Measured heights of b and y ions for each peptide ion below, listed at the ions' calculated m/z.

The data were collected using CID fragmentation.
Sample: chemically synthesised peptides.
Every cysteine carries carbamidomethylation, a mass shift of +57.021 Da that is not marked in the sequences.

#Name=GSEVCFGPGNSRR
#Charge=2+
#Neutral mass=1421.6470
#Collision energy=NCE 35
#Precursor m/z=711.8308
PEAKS
274.103, 6 (b3+) / 331.220, 1 (y2+) / 343.688, 2 (y6++) / 372.199, 5 (y7++) / 373.172, 5 (b4+) / 418.252, 2 (y3+)
445.733, 5 (y8++) / 525.749, 10 (y9++) / 532.295, 2 (y4+) / 533.202, 4 (b5+) / 575.283, 100 (y10++) / 589.316, 2 (y5+)
624.775, 2 (b12++) / 639.804, 10 (y11++) / 680.271, 8 (b6+) / 683.320, 18 (y12++) / 686.369, 8 (y6+) / 737.292, 1 (b7+)
743.391, 6 (y7+) / 834.345, 1 (b8+) / 890.459, 4 (y8+) / 891.367, 2 (b9+) / 1005.409, 1 (b10+) / 1050.490, 3 (y9+)
1092.442, 1 (b11+) / 1149.558, 1 (y10+) / 1248.543, 17 (b12+)

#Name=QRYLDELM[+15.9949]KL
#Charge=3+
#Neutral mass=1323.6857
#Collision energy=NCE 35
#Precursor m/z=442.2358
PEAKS
132.102, 13 (y1+) / 143.087, 4 (b2++) / 204.120, 1 (y3++) / 224.619, 2 (b3++) / 260.197, 37 (y2+) / 260.662, 37 (y4++)
281.161, 14 (b4++) / 285.167, 7 (b2+) / 325.183, 12 (y5++) / 338.674, 59 (b5++) / 382.697, 24 (y6++) / 403.196, 85 (b6++)
407.232, 100 (y3+) / 448.230, 8 (b3+) / 459.738, 27 (b7++) / 520.316, 74 (y4+) / 533.255, 12 (b8++) / 561.314, 20 (b4+)
597.303, 61 (b9++) / 598.821, 6 (y9++) / 649.359, 45 (y5+) / 676.341, 18 (b5+) / 764.386, 22 (y6+) / 805.384, 17 (b6+)
918.468, 1 (b7+) / 1065.503, 4 (b8+)

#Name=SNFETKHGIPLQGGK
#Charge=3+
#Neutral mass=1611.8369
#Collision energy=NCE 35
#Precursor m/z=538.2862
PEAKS
195.111, 1 (y4++) / 202.082, 13 (b2+) / 204.134, 1 (y2+) / 251.653, 1 (y5++) / 261.156, 2 (y3+) / 349.151, 5 (b3+)
354.172, 1 (b6++) / 356.721, 1 (y7++) / 385.232, 1 (y8++) / 389.214, 3 (y4+) / 422.701, 2 (b7++) / 451.212, 5 (b8++)
478.193, 3 (b4+) / 502.298, 5 (y5+) / 517.809, 2 (y10++) / 556.280, 1 (b10++) / 568.333, 6 (y11++) / 579.241, 1 (b5+)
599.351, 100 (y6+) / 612.822, 1 (b11++) / 632.854, 14 (y12++) / 676.852, 1 (b12++) / 706.388, 50 (y13++) / 707.336, 56 (b6+)
712.435, 3 (y7+) / 733.873, 2 (b14++) / 763.410, 2 (y14++) / 769.457, 18 (y8+) / 844.395, 1 (b7+) / 901.416, 2 (b8+)
906.516, 5 (y9+) / 1014.500, 7 (b9+) / 1034.611, 1 (y10+) / 1111.553, 1 (b10+) / 1135.658, 1 (y11+) / 1224.637, 1 (b11+)

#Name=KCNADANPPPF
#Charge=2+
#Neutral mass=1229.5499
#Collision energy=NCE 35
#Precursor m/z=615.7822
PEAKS
263.139, 7 (y2+) / 289.133, 1 (b2+) / 360.192, 17 (y3+) / 387.664, 1 (b7++) / 403.176, 1 (b3+) / 436.190, 2 (b8++)
457.245, 100 (y4+) / 474.213, 2 (b4+) / 484.716, 4 (b9++) / 533.243, 5 (b10++) / 571.287, 7 (y5+) / 589.240, 3 (b5+)
642.325, 1 (y6+) / 660.277, 8 (b6+) / 757.352, 17 (y7+) / 774.320, 87 (b7+) / 828.389, 1 (y8+) / 871.373, 14 (b8+)
942.432, 1 (y9+) / 968.425, 4 (b9+) / 1065.478, 1 (b10+) / 1102.462, 1 (y10+)

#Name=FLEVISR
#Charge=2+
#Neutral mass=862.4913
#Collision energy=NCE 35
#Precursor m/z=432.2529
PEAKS
175.119, 2 (y1+) / 237.655, 1 (y4++) / 261.160, 43 (b2+) / 262.151, 13 (y2+) / 302.177, 1 (y5++) / 358.719, 1 (y6++)
375.235, 18 (y3+) / 390.202, 15 (b3+) / 474.303, 22 (y4+) / 489.271, 10 (b4+) / 602.355, 4 (b5+) / 603.346, 100 (y5+)
689.387, 1 (b6+) / 716.430, 3 (y6+)

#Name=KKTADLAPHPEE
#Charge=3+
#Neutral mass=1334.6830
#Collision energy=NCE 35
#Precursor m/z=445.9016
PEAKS
129.102, 1 (b2++) / 148.060, 3 (y1+) / 179.626, 1 (b3++) / 215.145, 1 (b4++) / 256.111, 1 (y4++) / 257.197, 1 (b2+)
272.658, 6 (b5++) / 277.103, 1 (y2+) / 304.637, 12 (y5++) / 329.200, 8 (b6++) / 340.156, 8 (y6++) / 358.245, 1 (b3+)
364.719, 31 (b7++) / 374.156, 31 (y3+) / 396.698, 6 (y7++) / 413.245, 3 (b8++) / 429.282, 2 (b4+) / 454.211, 1 (y8++)
481.775, 20 (b9++) / 489.730, 1 (y9++) / 511.215, 2 (y4+) / 530.301, 1 (b10++) / 540.254, 1 (y10++) / 544.309, 5 (b5+)
594.822, 21 (b11++) / 604.301, 6 (y11++) / 608.267, 100 (y5+) / 657.393, 3 (b6+) / 679.305, 12 (y6+) / 728.430, 3 (b7+)
792.389, 5 (y7+) / 825.483, 1 (b8+) / 907.416, 1 (y8+) / 962.542, 1 (b9+) / 978.453, 1 (y9+) / 1059.595, 1 (b10+)
1079.500, 1 (y10+)

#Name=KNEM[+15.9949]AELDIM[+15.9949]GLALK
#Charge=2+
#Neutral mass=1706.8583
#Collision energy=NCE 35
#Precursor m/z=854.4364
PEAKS
243.145, 1 (b2+) / 260.197, 4 (y2+) / 331.234, 12 (y3+) / 372.188, 6 (b3+) / 444.318, 5 (y4+) / 474.211, 2 (b8++)
495.289, 3 (y9++) / 501.340, 15 (y5+) / 519.223, 4 (b4+) / 530.753, 9 (b9++) / 590.260, 10 (b5+) / 595.328, 2 (y11++)
632.781, 7 (b11++) / 648.375, 16 (y6+) / 668.846, 11 (y12++) / 689.323, 5 (b12++) / 719.303, 17 (b6+) / 724.842, 18 (b13++)
733.367, 50 (y13++) / 761.459, 61 (y7+) / 781.384, 19 (b14++) / 790.389, 100 (y14++) / 832.387, 19 (b7+) / 876.486, 17 (y8+)
947.414, 41 (b8+) / 989.570, 31 (y9+) / 1060.498, 7 (b9+) / 1118.613, 16 (y10+) / 1189.650, 12 (y11+) / 1207.533, 4 (b10+)
1264.555, 3 (b11+) / 1336.685, 18 (y12+) / 1377.639, 10 (b12+) / 1448.676, 19 (b13+) / 1465.728, 20 (y13+) / 1561.760, 6 (b14+)
1579.771, 5 (y14+)

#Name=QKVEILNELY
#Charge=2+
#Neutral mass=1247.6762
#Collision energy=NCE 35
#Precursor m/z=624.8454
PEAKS
182.081, 9 (y1+) / 257.161, 1 (b2+) / 295.165, 22 (y2+) / 356.224, 7 (b6++) / 356.229, 7 (b3+) / 413.245, 2 (b7++)
424.208, 7 (y3+) / 477.766, 51 (b8++) / 485.272, 16 (b4+) / 534.308, 100 (b9++) / 538.251, 29 (y4+) / 598.356, 28 (b5+)
651.335, 28 (y5+) / 711.440, 30 (b6+) / 764.419, 18 (y6+) / 825.483, 14 (b7+) / 893.461, 6 (y7+) / 954.525, 54 (b8+)
992.530, 10 (y8+) / 1067.609, 24 (b9+) / 1120.625, 1 (y9+)

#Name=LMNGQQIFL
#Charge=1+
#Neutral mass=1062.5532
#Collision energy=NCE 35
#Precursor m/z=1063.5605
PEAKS
359.175, 1 (b3+) / 392.254, 1 (y3+) / 416.196, 1 (b4+) / 520.313, 12 (y4+) / 544.255, 14 (b5+) / 648.372, 2 (y5+)
672.313, 31 (b6+) / 705.393, 3 (y6+) / 785.397, 100 (b7+) / 819.436, 27 (y7+) / 932.466, 97 (b8+) / 950.476, 4 (y8+)

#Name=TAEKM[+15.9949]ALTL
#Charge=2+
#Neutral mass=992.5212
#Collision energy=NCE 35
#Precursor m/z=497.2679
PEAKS
173.092, 11 (b2+) / 233.150, 48 (y2+) / 289.136, 1 (b5++) / 302.135, 5 (b3+) / 324.655, 1 (b6++) / 346.234, 5 (y3+)
381.197, 7 (b7++) / 411.225, 3 (y7++) / 430.230, 1 (b4+) / 431.721, 100 (b8++) / 446.744, 5 (y8++) / 564.306, 1 (y5+)
577.265, 2 (b5+) / 648.302, 12 (b6+) / 692.401, 10 (y6+) / 761.386, 78 (b7+) / 821.444, 27 (y7+) / 862.434, 20 (b8+)
892.481, 1 (y8+)

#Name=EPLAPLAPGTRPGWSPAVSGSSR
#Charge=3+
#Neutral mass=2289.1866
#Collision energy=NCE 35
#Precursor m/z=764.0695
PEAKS
227.103, 1 (b2+) / 247.122, 1 (y5++) / 262.151, 1 (y2+) / 332.175, 1 (y7++) / 340.187, 1 (b3+) / 349.183, 1 (y3+)
380.701, 1 (y8++) / 406.204, 1 (y4+) / 411.224, 3 (b4+) / 424.217, 1 (y9++) / 493.237, 1 (y5+) / 508.277, 1 (b5+)
517.257, 1 (y10++) / 552.314, 1 (b11++) / 592.305, 1 (y6+) / 594.294, 1 (y12++) / 621.361, 1 (b6+) / 663.342, 1 (y7+)
672.344, 1 (y13++) / 692.398, 2 (b7+) / 722.391, 1 (b14++) / 722.868, 1 (y14++) / 760.395, 1 (y8+) / 789.451, 1 (b8+)
799.905, 100 (y16++) / 814.433, 1 (b16++) / 846.472, 1 (b9+) / 847.427, 1 (y9+) / 891.966, 5 (y18++) / 899.486, 1 (b18++)
943.002, 2 (b19++) / 947.520, 1 (b10+) / 971.513, 1 (b20++) / 976.011, 8 (y20++) / 1033.506, 1 (y10+) / 1058.545, 1 (b22++)
1090.528, 1 (y11+) / 1187.580, 1 (y12+) / 1200.674, 1 (b12+) / 1257.695, 1 (b13+) / 1444.729, 1 (y14+) / 1530.806, 1 (b15+)

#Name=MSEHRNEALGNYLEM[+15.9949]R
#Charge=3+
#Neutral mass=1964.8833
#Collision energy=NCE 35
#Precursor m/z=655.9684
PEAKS
219.080, 1 (b2+) / 226.102, 2 (y3++) / 243.094, 1 (b4++) / 282.644, 1 (y4++) / 321.145, 1 (b5++) / 322.154, 12 (y2+)
348.122, 2 (b3+) / 364.176, 4 (y5++) / 378.166, 6 (b6++) / 421.197, 5 (y6++) / 442.688, 23 (b7++) / 449.708, 1 (y7++)
451.197, 19 (y3+) / 478.206, 76 (b8++) / 485.181, 10 (b4+) / 506.250, 6 (y8++) / 534.748, 59 (b9++) / 541.769, 2 (y9++)
563.259, 37 (b10++) / 564.281, 52 (y4+) / 620.280, 100 (b11++) / 641.282, 6 (b5+) / 663.311, 4 (y11++) / 701.812, 51 (b12++)
727.344, 29 (y5+) / 741.362, 14 (y12++) / 755.325, 2 (b6+) / 758.354, 20 (b13++) / 809.891, 33 (y13++) / 822.875, 32 (b14++)
841.387, 20 (y6+) / 884.368, 5 (b7+) / 896.393, 3 (b15++) / 898.409, 61 (y7+) / 917.929, 28 (y15++) / 955.405, 11 (b8+)
1011.493, 18 (y8+) / 1068.489, 8 (b9+) / 1082.530, 6 (y9+) / 1125.511, 3 (b10+) / 1211.573, 1 (y10+) / 1239.553, 1 (b11+)
1325.615, 1 (y11+) / 1402.617, 1 (b12+) / 1481.717, 1 (y12+) / 1515.701, 1 (b13+)

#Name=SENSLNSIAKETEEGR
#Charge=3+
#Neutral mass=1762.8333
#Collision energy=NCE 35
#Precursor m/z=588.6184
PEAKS
175.119, 1 (y1+) / 181.095, 1 (y3++) / 217.082, 7 (b2+) / 232.140, 1 (y2+) / 296.140, 1 (y5++) / 331.125, 1 (b3+)
361.183, 2 (y3+) / 418.157, 1 (b4+) / 424.709, 3 (y7++) / 460.228, 4 (y8++) / 490.226, 3 (y4+) / 516.770, 3 (y9++)
531.241, 2 (b5+) / 560.286, 5 (y10++) / 591.273, 1 (y5+) / 617.307, 12 (y11++) / 637.815, 2 (b12++) / 645.284, 1 (b6+)
673.849, 12 (y12++) / 702.336, 1 (b13++) / 717.365, 20 (y13++) / 720.316, 2 (y6+) / 732.316, 1 (b7+) / 774.387, 100 (y14++)
795.368, 1 (b15++) / 838.908, 1 (y15++) / 845.400, 1 (b8+) / 848.411, 1 (y7+) / 916.437, 1 (b9+) / 919.448, 1 (y8+)
1032.532, 1 (y9+) / 1044.532, 1 (b10+) / 1119.564, 1 (y10+) / 1173.575, 1 (b11+) / 1233.607, 1 (y11+) / 1274.622, 1 (b12+)

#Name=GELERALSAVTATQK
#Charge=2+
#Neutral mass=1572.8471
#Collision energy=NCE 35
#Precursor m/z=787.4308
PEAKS
275.171, 3 (y2+) / 300.155, 1 (b3+) / 376.219, 14 (y3+) / 385.214, 21 (b7++) / 403.224, 9 (y8++) / 429.198, 4 (b4+)
447.256, 7 (y4+) / 459.766, 1 (y9++) / 464.248, 1 (b9++) / 495.285, 2 (y10++) / 513.783, 4 (b10++) / 548.304, 27 (y5+)
564.306, 3 (b11++) / 573.336, 89 (y11++) / 585.299, 6 (b5+) / 637.857, 2 (y12++) / 647.372, 9 (y6+) / 650.349, 3 (b13++)
656.336, 8 (b6+) / 694.399, 30 (y13++) / 714.378, 6 (b14++) / 718.409, 12 (y7+) / 758.920, 21 (y14++) / 769.420, 100 (b7+)
805.441, 12 (y8+) / 856.452, 7 (b8+) / 918.525, 5 (y9+) / 927.489, 27 (b9+) / 989.563, 8 (y10+) / 1026.558, 60 (b10+)
1127.605, 22 (b11+) / 1145.664, 4 (y11+) / 1198.643, 34 (b12+) / 1299.690, 26 (b13+) / 1427.749, 17 (b14+)